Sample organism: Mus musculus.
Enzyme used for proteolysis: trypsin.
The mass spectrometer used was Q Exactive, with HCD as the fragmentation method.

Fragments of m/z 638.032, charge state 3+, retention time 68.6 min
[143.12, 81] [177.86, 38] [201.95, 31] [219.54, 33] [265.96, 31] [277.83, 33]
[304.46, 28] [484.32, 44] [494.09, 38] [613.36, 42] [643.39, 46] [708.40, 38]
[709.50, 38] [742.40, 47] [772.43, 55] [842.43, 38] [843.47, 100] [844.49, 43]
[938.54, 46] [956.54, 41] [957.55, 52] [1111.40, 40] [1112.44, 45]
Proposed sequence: [Carbamidomethyl]-LSLLEELTLAENQLLR, probability 35%; else something else, probability 65%
Observed mass: 1911.074 Da
Identified fragments: a1 at 143.12; b4 at 484.32; b5 at 613.36; y5 at 643.39; b6 at 742.40; y6 at 772.43; y7 at 843.47; y8-H2O at 938.54; b8 at 956.54